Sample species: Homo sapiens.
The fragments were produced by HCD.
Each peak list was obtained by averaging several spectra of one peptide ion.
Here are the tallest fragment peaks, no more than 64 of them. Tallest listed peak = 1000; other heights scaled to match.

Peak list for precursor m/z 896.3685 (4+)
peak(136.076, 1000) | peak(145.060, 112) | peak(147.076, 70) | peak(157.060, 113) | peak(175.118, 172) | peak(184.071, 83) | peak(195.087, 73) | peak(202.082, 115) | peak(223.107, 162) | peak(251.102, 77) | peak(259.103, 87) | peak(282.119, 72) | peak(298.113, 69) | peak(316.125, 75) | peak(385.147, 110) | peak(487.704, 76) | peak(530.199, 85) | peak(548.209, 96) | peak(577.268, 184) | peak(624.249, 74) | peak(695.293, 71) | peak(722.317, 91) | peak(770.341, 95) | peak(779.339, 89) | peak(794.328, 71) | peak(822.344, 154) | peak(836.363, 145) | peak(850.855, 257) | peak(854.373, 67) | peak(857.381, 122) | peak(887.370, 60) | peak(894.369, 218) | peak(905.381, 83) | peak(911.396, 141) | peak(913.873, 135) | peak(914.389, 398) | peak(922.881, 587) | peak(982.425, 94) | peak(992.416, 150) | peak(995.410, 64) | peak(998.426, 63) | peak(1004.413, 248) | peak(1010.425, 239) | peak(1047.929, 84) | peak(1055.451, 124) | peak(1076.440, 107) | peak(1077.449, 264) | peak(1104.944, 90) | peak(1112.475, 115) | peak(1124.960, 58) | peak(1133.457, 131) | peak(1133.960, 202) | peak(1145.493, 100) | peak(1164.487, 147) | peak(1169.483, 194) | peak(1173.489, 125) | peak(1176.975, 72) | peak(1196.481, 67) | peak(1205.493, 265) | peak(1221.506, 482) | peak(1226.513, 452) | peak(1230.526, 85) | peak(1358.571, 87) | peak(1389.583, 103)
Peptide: GGRGSYGSGGSSYGSGGGSYGSGGGGGGHGSYGSGSSSGGYR
Confidence: confident
Monoisotopic mass: 3581.4449 Da
Intensity explained: 76%
Protein: Keratin, type II cytoskeletal 1 (KRT1, P04264)
Species: Homo sapiens
Residues whose order the peaks leave open: G1-R3, G4-S8, G35-Y41
Interpreted peaks: {"b3++": 136.076, "internal GS": 145.060, "y1": 175.118, "internal GSG-H2O": 184.071, "internal GH": 195.087, "internal GSG": 202.082, "internal SY-CO": 223.107, "internal SY": 251.102, "internal GSGG": 259.103, "internal HGS": 282.119, "b8": 722.317, "y8": 770.341, "b9": 779.339, "y19++": 822.344, "b10": 836.363, "y20++": 850.855, "y9": 857.381, "y31+++": 887.370, "y21++": 894.369, "b11-H2O": 905.381, "y22-H2O++": 913.873, "y10": 914.389, "y22++": 922.881, "a12": 982.425, "b12-H2O": 992.416, "y23-H2O++": 995.410, "y23++": 1004.413, "b12": 1010.425, "y24++": 1047.929, "y25++": 1076.440, "y11": 1077.449, "y26++": 1104.944, "y27-NH3++": 1124.960, "y27++": 1133.457, "y27++ iso1": 1133.960, "a13": 1145.493, "y12": 1164.487, "b13": 1173.489, "y28++": 1176.975, "y29-H2O++": 1196.481, "y29++": 1205.493, "y13": 1221.506, "b14": 1230.526, "y14": 1358.571}